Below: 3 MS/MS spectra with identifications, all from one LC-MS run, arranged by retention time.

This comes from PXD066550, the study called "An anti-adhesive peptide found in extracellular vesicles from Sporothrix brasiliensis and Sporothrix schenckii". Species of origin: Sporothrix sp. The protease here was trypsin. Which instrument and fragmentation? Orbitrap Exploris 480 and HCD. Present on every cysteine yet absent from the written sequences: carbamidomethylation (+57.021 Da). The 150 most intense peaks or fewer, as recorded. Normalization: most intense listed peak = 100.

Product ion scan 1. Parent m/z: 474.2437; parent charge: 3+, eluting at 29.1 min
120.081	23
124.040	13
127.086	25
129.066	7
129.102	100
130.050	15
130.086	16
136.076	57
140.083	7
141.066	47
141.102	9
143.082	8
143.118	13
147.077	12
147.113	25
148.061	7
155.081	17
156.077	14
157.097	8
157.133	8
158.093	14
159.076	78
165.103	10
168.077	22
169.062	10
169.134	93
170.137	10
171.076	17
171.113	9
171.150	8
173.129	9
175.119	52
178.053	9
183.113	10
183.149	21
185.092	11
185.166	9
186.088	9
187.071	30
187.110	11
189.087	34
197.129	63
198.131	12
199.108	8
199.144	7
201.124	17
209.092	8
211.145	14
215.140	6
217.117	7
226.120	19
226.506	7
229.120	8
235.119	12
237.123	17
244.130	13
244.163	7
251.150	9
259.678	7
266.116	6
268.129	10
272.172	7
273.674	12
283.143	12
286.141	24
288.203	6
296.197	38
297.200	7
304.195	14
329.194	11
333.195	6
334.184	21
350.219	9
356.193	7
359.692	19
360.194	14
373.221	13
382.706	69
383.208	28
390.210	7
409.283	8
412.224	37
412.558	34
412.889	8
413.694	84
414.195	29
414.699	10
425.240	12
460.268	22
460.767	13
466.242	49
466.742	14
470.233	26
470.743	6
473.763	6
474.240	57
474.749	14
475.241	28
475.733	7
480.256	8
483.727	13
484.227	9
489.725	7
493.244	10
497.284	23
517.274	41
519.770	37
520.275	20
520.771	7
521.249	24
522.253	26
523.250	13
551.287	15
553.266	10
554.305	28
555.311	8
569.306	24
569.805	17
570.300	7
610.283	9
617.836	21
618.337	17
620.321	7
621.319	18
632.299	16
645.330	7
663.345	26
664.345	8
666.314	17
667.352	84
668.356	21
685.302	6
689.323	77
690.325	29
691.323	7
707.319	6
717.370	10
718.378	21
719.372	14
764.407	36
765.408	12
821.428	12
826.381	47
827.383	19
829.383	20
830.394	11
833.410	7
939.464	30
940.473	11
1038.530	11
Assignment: GEPVVLHGDGSPTR (confidence 0.99)
Fragment ions:
mz,ion
158.093,y1-NH3
159.076,a2
169.062,b2-H2O
175.119,y1
187.071,b2
187.110,y3 2+
266.116,b3-H2O
268.129,int. SPT-H2O
286.141,int. SPT
296.197,int. PVV
297.200,int. PVV isotope
350.219,int. VLH
356.193,y3-NH3
373.221,y3
409.283,int. PVVL
412.224,y12 3+
412.558,y12 3+ isotope
412.889,y12 3+ 2nd isotope
413.694,y8 2+
414.195,y8 2+ isotope
414.699,y8 2+ 2nd isotope
425.240,int. EPVV
470.233,y9 2+
517.274,y5
519.770,y10 2+
520.275,y10 2+ isotope
569.306,y11 2+
569.805,y11 2+ isotope
617.836,y12 2+
618.337,y12 2+ isotope
632.299,y6
689.323,y7
690.325,y7 isotope
691.323,y7 2nd isotope
826.381,y8
827.383,y8 isotope
939.464,y9
940.473,y9 isotope
1038.530,y10

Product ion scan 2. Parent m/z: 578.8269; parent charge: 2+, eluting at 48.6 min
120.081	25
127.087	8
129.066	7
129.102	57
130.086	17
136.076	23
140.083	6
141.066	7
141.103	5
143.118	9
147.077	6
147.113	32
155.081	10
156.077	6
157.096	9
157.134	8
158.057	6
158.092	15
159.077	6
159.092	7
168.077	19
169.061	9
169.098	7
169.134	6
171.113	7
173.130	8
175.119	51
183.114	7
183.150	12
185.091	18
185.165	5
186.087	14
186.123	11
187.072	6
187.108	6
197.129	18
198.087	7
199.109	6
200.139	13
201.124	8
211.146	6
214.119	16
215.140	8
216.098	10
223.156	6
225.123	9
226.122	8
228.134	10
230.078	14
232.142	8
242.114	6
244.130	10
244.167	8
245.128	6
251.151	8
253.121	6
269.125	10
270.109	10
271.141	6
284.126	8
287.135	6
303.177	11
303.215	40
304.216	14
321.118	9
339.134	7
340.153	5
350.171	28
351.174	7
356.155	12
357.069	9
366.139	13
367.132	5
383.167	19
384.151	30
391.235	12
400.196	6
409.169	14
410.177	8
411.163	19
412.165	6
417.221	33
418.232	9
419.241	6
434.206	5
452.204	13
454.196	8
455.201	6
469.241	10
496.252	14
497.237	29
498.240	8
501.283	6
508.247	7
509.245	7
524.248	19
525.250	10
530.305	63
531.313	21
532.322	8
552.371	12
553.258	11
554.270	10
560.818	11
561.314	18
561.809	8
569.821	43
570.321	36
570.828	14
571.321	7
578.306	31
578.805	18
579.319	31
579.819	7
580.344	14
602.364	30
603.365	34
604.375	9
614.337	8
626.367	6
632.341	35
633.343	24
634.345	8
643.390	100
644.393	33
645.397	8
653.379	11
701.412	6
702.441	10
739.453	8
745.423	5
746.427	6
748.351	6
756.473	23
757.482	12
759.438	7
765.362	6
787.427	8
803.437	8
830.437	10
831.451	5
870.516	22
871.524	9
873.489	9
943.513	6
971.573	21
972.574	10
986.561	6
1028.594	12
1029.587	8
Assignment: QGTNILLNAGR (confidence 0.99)
Fragment ions:
mz,ion
158.092,a2
168.077,b2-H2O
169.061,b2-NH3
175.119,y1
186.087,b2
232.142,y2
269.125,b3-H2O
270.109,b3-NH3
287.135,b3
303.177,y3
383.167,b4-H2O
384.151,b4-NH3
400.196,y4-NH3
417.221,y4
496.252,b5-H2O
497.237,b5-NH3
498.240,b5-NH3 isotope
530.305,y5
531.313,y5 isotope
532.322,y5 2nd isotope
569.821,prec-H2O 2+
570.321,prec-H2O 2+ isotope
570.828,prec-H2O 2+ 2nd isotope
626.367,y6-NH3
643.390,y6
644.393,y6 isotope
645.397,y6 2nd isotope
739.453,y7-NH3
756.473,y7
757.482,y7 isotope
870.516,y8
871.524,y8 isotope
971.573,y9
972.574,y9 isotope
1028.594,y10

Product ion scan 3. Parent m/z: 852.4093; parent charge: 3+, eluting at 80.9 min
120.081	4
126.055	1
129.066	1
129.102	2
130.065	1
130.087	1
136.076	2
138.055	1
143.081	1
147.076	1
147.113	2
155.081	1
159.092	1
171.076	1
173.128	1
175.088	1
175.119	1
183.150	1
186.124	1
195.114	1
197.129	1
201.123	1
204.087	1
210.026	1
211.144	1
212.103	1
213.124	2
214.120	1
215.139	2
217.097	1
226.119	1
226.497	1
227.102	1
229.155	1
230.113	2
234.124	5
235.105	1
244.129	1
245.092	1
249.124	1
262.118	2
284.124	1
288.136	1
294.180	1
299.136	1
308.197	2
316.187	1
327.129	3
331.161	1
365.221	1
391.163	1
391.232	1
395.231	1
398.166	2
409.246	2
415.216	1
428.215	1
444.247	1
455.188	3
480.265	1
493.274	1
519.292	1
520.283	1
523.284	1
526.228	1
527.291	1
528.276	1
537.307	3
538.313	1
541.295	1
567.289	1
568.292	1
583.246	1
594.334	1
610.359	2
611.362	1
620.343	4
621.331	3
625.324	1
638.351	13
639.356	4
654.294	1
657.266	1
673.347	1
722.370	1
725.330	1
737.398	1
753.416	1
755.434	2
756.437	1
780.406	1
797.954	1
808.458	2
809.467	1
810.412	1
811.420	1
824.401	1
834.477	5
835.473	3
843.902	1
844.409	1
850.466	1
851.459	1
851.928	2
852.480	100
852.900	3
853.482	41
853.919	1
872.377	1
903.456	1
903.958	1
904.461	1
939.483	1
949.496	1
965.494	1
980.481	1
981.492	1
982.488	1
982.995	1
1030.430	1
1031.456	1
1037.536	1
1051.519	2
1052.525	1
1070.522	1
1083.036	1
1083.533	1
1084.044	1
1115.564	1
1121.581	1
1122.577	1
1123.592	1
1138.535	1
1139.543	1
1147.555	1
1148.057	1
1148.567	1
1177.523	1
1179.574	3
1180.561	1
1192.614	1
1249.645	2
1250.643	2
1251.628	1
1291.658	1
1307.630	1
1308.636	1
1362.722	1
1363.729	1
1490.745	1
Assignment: NFEGGSSAWEQVGAGLDKTPETFK (confidence 0.90)
Fragment ions:
mz,ion
120.081,Imm-F
129.102,y1-H2O
130.087,y1-NH3
147.113,y1
159.092,Imm-W
234.124,a2
245.092,b2-NH3
262.118,b2
294.180,y2
391.163,b3
395.231,y3
621.331,y5
673.347,y13-NH3 2+
722.370,y6
810.412,y15 2+
850.466,y7
903.456,y16 2+
903.958,y16 2+ isotope
904.461,y16 2+ 2nd isotope
965.494,y8
982.488,y18 2+
982.995,y18 2+ isotope
1083.036,y21 2+
1083.533,y21 2+ isotope
1084.044,y21 2+ 2nd isotope
1138.535,y22-H2O 2+
1147.555,y22 2+
1148.057,y22 2+ isotope
1148.567,y22 2+ 2nd isotope
1362.722,y13
1363.729,y13 isotope